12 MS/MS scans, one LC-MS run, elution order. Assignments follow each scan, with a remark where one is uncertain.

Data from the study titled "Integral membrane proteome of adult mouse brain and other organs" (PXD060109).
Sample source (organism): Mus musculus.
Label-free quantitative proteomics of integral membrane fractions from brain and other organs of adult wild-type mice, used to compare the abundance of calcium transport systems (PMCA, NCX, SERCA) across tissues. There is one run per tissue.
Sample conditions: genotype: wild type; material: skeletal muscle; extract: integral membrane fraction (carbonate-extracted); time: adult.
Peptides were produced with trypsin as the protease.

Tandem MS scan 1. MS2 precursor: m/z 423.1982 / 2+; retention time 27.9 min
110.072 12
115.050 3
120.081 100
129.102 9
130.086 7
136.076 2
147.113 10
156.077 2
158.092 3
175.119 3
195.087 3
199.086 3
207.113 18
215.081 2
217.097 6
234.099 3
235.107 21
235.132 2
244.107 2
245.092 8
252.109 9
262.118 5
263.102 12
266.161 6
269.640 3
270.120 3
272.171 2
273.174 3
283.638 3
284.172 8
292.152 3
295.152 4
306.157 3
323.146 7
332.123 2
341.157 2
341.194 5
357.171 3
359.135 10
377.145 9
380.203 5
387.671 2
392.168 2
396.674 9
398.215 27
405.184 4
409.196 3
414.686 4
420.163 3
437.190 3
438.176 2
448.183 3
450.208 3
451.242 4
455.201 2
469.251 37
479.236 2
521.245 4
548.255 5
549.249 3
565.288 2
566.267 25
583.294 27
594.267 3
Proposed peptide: (+27.99)-SFNAGGHK, likely; or S(+27.99)FNAGGHK, long shot
Same sequence; the site is what is uncertain.
Protein's organism: Mus musculus
What each peak is for the leading candidate: 147.113 (y1), 284.172 (y2), 341.194 (y3), 398.215 (y4), 469.251 (y5), 235.132 (y5^2), 583.294 (y6), 292.152 (y6^2), 263.102 (b2), 377.145 (b3), 448.183 (b4), 129.102 (y1-18), 130.086 (y1-17), 266.161 (y2-18), 380.203 (y4-18), 566.267 (y6-17), 283.638 (y6-17^2), 357.171 (y7-17^2), 245.092 (b2-18), 359.135 (b3-18), 235.107 (a2), 414.686 (p-17^2), 115.050 (internal-GG), 195.087 (internal-GH), 252.109 (internal-GGH), 262.118 (internal-FN), 323.146 (internal-AGGH), 110.072 (imm(H)), 120.081 (imm(F))

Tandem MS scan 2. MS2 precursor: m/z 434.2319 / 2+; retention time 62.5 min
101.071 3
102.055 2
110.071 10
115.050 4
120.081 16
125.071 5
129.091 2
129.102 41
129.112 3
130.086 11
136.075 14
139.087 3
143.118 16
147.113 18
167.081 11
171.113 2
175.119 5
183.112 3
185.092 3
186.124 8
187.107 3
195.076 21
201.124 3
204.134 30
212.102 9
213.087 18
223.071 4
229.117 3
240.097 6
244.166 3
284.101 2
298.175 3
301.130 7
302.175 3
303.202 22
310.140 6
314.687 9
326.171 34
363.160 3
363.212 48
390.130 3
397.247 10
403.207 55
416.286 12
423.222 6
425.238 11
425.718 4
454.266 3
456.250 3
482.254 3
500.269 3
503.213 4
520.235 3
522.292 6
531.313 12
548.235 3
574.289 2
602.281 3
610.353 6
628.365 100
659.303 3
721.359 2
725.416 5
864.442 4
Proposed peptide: (+27.99)-NPPDIVGK, likely
What each peak is: 147.113 (y1), 204.134 (y2), 303.202 (y3), 416.286 (y4), 531.313 (y5), 628.365 (y6), 314.687 (y6^2), 725.416 (y7), 363.212 (y7^2), 240.097 (b2), 129.102 (y1-18), 130.086 (y1-17), 186.124 (y2-18), 187.107 (y2-17), 610.353 (y6-18), 223.071 (b2-17), 548.235 (b5-17), 115.050 (a1), 212.102 (a2), 425.718 (p-17^2), 185.092 (internal-PD-28), 201.124 (internal-DI-28), 213.087 (internal-PD), 229.117 (internal-DI), 310.140 (internal-PPD), 326.171 (internal-PDI), 423.222 (internal-PPDI), 425.238 (internal-PDIV), 522.292 (internal-PPDIV)

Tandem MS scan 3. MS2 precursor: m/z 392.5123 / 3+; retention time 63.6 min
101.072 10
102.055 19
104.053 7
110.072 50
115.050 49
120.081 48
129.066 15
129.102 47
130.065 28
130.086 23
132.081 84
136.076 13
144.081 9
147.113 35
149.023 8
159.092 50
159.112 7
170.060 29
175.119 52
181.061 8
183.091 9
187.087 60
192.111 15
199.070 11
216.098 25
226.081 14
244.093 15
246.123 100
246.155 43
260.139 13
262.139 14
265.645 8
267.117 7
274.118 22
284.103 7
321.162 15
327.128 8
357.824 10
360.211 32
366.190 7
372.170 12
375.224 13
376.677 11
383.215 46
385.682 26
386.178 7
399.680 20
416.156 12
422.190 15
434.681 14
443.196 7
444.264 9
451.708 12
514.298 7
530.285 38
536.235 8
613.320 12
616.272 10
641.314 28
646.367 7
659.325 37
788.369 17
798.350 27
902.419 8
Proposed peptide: SWNET(+27.99)FHAR, very likely
Theoretical neutral mass: 1174.5156 Da | Intensity explained: 50% | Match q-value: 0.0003 | Protein's organism: Mus musculus
What each peak is: 175.119 (y1), 246.155 (y2), 383.215 (y3), 192.111 (y3^2), 530.285 (y4), 265.645 (y4^2), 659.325 (y5), 788.369 (y6), 902.419 (y7), 451.708 (y7^2), 274.118 (b2), 366.190 (y3-17), 641.314 (y5-18), 321.162 (y5-18^2), 385.682 (y6-18^2), 386.178 (y6-17^2), 443.196 (y7-17^2), 536.235 (y8-17^2), 246.123 (a2), 216.098 (internal-NE-28), 226.081 (internal-NE-18), 244.093 (internal-NE), 102.055 (imm(E)), 110.072 (imm(H)), 120.081 (imm(F)), 159.092 (imm(W))

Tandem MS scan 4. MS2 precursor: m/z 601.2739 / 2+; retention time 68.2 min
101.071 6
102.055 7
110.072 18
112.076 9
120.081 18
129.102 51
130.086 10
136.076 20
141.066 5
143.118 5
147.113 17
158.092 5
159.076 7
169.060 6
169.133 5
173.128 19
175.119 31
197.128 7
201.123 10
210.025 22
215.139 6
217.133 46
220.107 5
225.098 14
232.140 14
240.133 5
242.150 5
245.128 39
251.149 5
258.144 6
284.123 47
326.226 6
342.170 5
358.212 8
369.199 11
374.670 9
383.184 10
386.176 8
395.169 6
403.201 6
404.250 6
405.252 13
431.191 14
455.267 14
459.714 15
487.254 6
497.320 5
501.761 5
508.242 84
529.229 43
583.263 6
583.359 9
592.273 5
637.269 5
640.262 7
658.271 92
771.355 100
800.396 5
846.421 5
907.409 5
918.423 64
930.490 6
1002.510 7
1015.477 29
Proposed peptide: (+27.99)-SAPFIEC(+57.02)HGR, very likely
Theoretical neutral mass: 1200.5346 Da | Intensity explained: 66% | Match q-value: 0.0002
What each peak is: 175.119 (y1), 232.140 (y2), 369.199 (y3), 529.229 (y4), 658.271 (y5), 771.355 (y6), 918.423 (y7), 459.714 (y7^2), 1015.477 (y8), 508.242 (y8^2), 284.123 (b3), 431.191 (b4), 158.092 (y1-17), 640.262 (y5-18), 169.060 (b2-18), 159.076 (a2), 592.273 (p-18^2), 217.133 (internal-PF-28), 245.128 (internal-PF), 358.212 (internal-PFI), 487.254 (internal-PFIE), 102.055 (imm(E)), 110.072 (imm(H)), 120.081 (imm(F))

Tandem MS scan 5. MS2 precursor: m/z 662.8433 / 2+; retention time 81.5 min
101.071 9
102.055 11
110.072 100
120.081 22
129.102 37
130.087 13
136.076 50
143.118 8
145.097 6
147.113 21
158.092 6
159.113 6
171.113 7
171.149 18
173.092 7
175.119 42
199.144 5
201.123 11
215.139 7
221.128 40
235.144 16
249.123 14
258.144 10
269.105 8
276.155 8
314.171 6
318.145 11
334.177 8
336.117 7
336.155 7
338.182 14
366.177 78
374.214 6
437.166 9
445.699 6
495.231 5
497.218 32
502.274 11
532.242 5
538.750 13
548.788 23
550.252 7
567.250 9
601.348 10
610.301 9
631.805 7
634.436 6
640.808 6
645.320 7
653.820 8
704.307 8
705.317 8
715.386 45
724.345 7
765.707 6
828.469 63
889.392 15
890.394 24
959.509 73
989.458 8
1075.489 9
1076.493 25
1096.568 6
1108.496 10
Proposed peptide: (+27.99)-SLHMINVQAQR, likely; or S(+27.99)LHMINVQAQR, long shot
Same sequence; the site is what is uncertain.
Protein's organism: Mus musculus
What each peak is for the leading candidate: 175.119 (y1), 374.214 (y3), 502.274 (y4), 601.348 (y5), 715.386 (y6), 828.469 (y7), 959.509 (y8), 1096.568 (y9), 548.788 (y9^2), 366.177 (b3), 497.218 (b4), 610.301 (b5), 724.345 (b6), 158.092 (y1-17), 201.123 (a2), 338.182 (a3), 269.105 (internal-HM), 101.071 (imm(Q)), 110.072 (imm(H))

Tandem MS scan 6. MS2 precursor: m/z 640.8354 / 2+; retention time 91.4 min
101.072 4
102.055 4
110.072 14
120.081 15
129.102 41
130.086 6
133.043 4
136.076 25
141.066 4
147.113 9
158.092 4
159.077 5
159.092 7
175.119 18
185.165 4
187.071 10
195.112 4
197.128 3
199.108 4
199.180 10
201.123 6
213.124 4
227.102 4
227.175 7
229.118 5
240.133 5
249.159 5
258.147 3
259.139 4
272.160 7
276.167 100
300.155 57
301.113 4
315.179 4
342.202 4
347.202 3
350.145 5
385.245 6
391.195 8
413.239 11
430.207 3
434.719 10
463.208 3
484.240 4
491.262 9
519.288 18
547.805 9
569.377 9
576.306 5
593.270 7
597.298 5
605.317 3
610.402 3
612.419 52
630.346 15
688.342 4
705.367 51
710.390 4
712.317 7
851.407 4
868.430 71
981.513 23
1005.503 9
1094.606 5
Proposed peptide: ADLLYWKDTR, near certain
Theoretical neutral mass: 1279.6561 Da | Intensity explained: 68% | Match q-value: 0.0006 | Protein's organism: Mus musculus
What each peak is: 175.119 (y1), 276.167 (y2), 391.195 (y3), 519.288 (y4), 705.367 (y5), 868.430 (y6), 434.719 (y6^2), 981.513 (y7), 491.262 (y7^2), 1094.606 (y8), 547.805 (y8^2), 605.317 (y9^2), 187.071 (b2), 300.155 (b3), 413.239 (b4), 576.306 (b5), 1005.503 (b8), 158.092 (y1-17), 259.139 (y2-17), 688.342 (y5-17), 851.407 (y6-17), 159.077 (a2), 272.160 (a3), 385.245 (a4), 199.180 (internal-LL-28), 201.123 (internal-DL-28), 227.175 (internal-LL), 229.118 (internal-DL), 315.179 (internal-WK), 342.202 (internal-DLL), 430.207 (internal-WKD), 593.270 (internal-YWKD), 136.076 (imm(Y)), 159.092 (imm(W))

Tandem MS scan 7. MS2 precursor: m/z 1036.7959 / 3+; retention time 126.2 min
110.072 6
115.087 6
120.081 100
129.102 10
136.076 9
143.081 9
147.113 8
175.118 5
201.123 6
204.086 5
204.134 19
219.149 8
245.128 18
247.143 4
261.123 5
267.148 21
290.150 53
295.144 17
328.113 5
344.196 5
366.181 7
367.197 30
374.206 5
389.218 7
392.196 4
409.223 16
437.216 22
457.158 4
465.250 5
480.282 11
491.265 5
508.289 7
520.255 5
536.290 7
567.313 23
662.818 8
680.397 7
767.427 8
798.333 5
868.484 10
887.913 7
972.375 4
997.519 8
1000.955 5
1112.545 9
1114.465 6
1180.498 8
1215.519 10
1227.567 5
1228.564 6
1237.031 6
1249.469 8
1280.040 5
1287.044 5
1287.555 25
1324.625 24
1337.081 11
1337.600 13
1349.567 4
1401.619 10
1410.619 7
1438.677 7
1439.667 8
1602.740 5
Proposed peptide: AAFFVTLDEDSHC(+71.04)YNPDDETSLSLYGK, likely
What each peak is: 147.113 (y1), 204.134 (y2), 367.197 (y3), 480.282 (y4), 567.313 (y5), 680.397 (y6), 767.427 (y7), 868.484 (y8), 997.519 (y9), 1112.545 (y10), 1227.567 (y11), 1324.625 (y12), 662.818 (y12^2), 1438.677 (y13), 1287.044 (y22^2), 143.081 (b2), 290.150 (b3), 437.216 (b4), 536.290 (b5), 129.102 (y1-18), 1401.619 (y24-17^2), 115.087 (a2), 409.223 (a4), 508.289 (a5), 201.123 (internal-VT), 219.149 (internal-FV-28), 247.143 (internal-FV), 267.148 (internal-FF-28), 295.144 (internal-FF), 328.113 (internal-PDD), 366.181 (internal-AFF), 457.158 (internal-PDDE), 465.250 (internal-AFFV), 110.072 (imm(H)), 120.081 (imm(F)), 136.076 (imm(Y)), 1228.564 (y11 M+1)

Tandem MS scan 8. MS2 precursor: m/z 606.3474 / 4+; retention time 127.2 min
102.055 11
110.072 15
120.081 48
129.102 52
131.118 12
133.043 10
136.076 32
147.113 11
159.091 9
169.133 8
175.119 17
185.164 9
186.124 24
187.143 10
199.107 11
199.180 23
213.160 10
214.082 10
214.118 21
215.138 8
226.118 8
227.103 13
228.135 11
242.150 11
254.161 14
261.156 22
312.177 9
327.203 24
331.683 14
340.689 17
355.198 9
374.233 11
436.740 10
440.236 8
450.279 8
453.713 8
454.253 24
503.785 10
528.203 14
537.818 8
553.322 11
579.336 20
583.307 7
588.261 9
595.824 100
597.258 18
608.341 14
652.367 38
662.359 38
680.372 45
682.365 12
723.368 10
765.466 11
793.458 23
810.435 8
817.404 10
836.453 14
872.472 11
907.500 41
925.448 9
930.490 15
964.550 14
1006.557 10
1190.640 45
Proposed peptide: PRPVETLNVIIPEKLDSFINK, near certain
Theoretical neutral mass: 2421.3631 Da | Intensity explained: 70% | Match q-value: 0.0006 | Protein's organism: Mus musculus
What each peak is: 147.113 (y1), 261.156 (y2), 608.341 (y5), 723.368 (y6), 836.453 (y7), 964.550 (y8), 1190.640 (y10), 595.824 (y10^2), 652.367 (y11^2), 254.161 (b2), 450.279 (b4), 680.372 (b6), 340.689 (b6^2), 793.458 (b7), 907.500 (b8), 454.253 (b8^2), 1006.557 (b9), 503.785 (b9^2), 129.102 (y1-18), 662.359 (b6-18), 331.683 (b6-18^2), 765.466 (a7), 185.164 (internal-VI-28), 186.124 (internal-NV-28), 187.143 (internal-TL-28), 199.107 (internal-PE-28), 213.160 (internal-VI), 214.118 (internal-NV), 215.138 (internal-TL), 227.103 (internal-PE), 228.135 (internal-LN), 327.203 (internal-LNV), 355.198 (internal-PEK), 583.307 (internal-PEKLD), 102.055 (imm(E)), 120.081 (imm(F))

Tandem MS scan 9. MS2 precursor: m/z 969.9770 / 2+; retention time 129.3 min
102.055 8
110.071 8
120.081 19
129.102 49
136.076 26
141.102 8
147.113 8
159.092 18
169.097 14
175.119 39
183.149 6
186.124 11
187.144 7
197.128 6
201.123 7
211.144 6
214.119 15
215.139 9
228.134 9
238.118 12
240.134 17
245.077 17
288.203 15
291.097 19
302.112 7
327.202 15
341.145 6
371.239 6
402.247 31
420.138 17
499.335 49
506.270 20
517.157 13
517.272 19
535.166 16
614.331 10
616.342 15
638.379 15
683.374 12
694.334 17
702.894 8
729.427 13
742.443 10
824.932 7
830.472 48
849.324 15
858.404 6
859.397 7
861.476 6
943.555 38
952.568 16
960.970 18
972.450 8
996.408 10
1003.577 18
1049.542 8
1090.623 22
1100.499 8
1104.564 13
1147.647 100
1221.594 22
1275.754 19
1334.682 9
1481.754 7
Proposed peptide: (+27.99)-FDEDEKGFITIVDVQR, very likely
Theoretical neutral mass: 1937.9371 Da | Intensity explained: 53% | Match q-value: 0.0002 | Protein's organism: Mus musculus
What each peak is: 175.119 (y1), 402.247 (y3), 517.272 (y4), 616.342 (y5), 729.427 (y6), 830.472 (y7), 943.555 (y8), 1090.623 (y9), 1147.647 (y10), 1275.754 (y11), 638.379 (y11^2), 702.894 (y12^2), 824.932 (y14^2), 291.097 (b2), 420.138 (b3), 535.166 (b4), 849.324 (b7), 517.157 (b4-18), 960.970 (p-18^2), 186.124 (internal-KG), 187.144 (internal-IT-28), 197.128 (internal-IT-18), 215.139 (internal-IT), 228.134 (internal-VQ), 245.077 (internal-DE), 102.055 (imm(E)), 120.081 (imm(F))

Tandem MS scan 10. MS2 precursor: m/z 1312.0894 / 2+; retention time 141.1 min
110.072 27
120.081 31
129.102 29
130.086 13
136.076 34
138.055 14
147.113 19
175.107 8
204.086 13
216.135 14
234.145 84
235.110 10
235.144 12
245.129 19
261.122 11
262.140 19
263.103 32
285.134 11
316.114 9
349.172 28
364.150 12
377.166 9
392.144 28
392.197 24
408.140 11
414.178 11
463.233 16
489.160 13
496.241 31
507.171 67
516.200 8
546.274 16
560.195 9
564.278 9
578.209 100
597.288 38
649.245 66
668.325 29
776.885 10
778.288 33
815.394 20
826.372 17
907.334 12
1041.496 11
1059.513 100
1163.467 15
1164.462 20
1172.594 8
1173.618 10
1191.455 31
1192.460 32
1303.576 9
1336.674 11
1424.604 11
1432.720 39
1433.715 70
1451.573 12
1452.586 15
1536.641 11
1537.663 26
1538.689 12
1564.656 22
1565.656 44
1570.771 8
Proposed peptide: (+27.99)-AYEDAAEEFHPYIPFFATFDSK, very likely
Theoretical neutral mass: 2622.1591 Da | Intensity explained: 79% | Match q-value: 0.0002 | Protein's organism: Mus musculus
What each peak is: 147.113 (y1), 234.145 (y2), 349.172 (y3), 496.241 (y4), 597.288 (y5), 668.325 (y6), 815.394 (y7), 1059.513 (y9), 1172.594 (y10), 1432.720 (y12), 263.103 (b2), 392.144 (b3), 507.171 (b4), 578.209 (b5), 649.245 (b6), 778.288 (b7), 907.334 (b8), 1191.455 (b10), 1451.573 (b12), 1564.656 (b13), 129.102 (y1-18), 130.086 (y1-17), 216.135 (y2-18), 1041.496 (y9-18), 489.160 (b4-18), 560.195 (b5-18), 235.110 (a2), 364.150 (a3), 1163.467 (a10), 1303.576 (p-17^2), 245.129 (internal-PF), 261.122 (internal-PY), 285.134 (internal-FH), 316.114 (internal-EDA), 392.197 (internal-PFF), 408.140 (internal-YED), 414.178 (internal-EFH), 463.233 (internal-PFFA), 564.278 (internal-PFFAT), 110.072 (imm(H)), 120.081 (imm(F)), 136.076 (imm(Y)), 1164.462 (a10 M+1), 1192.460 (b10 M+1), 1452.586 (b12 M+1)

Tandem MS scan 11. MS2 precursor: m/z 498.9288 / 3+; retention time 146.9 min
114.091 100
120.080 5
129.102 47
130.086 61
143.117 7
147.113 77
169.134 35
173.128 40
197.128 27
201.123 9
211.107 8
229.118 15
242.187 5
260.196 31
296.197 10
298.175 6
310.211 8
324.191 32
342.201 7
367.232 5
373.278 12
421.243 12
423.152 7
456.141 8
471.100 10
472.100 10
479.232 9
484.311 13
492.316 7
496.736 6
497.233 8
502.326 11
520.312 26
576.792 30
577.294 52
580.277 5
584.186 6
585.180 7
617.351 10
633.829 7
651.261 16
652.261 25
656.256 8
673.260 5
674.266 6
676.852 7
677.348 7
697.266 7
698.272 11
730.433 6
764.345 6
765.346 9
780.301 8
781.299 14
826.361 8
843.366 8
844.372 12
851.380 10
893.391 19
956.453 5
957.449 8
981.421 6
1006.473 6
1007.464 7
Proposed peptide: not identified

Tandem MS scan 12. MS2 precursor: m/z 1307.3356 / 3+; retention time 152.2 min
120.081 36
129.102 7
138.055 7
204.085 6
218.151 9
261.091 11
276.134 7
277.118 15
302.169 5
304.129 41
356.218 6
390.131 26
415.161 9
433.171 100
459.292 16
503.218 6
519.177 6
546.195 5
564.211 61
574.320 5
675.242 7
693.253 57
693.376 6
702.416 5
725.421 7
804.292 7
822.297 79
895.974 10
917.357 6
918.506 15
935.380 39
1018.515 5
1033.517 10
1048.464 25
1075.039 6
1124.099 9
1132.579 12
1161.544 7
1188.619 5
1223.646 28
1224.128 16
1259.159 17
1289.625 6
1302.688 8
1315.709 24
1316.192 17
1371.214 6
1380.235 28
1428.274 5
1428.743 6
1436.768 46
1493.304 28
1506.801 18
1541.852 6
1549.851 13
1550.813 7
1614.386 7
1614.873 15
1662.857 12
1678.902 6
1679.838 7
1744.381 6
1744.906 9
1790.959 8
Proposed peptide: (+27.99)-QFEMEELILELAAQVLEDKGVGFGLVDSEKDAAVAK, very likely
Theoretical neutral mass: 3918.9813 Da | Intensity explained: 85% | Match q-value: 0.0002 | Protein's organism: Mus musculus
What each peak is: 218.151 (y2), 459.292 (y5), 574.320 (y6), 702.416 (y7), 1033.517 (y10), 1132.579 (y11), 1302.688 (y13), 1506.801 (y15), 1662.857 (y17), 1790.959 (y18), 895.974 (y18^2), 1124.099 (y22^2), 1223.646 (y24^2), 1259.159 (y25^2), 1315.709 (y26^2), 1380.235 (y27^2), 1436.768 (y28^2), 1493.304 (y29^2), 1549.851 (y30^2), 1614.386 (y31^2), 1678.902 (y32^2), 304.129 (b2), 433.171 (b3), 564.211 (b4), 693.253 (b5), 822.297 (b6), 935.380 (b7), 1048.464 (b8), 1161.544 (b9), 129.102 (y1-18), 1371.214 (y27-18^2), 1428.274 (y28-17^2), 415.161 (b3-18), 546.195 (b4-18), 675.242 (b5-18), 804.292 (b6-18), 917.357 (b7-18), 276.134 (a2), 261.091 (internal-EM), 277.118 (internal-FE), 356.218 (internal-ELI), 390.131 (internal-EME), 503.218 (internal-MEEL), 519.177 (internal-EMEE), 120.081 (imm(F))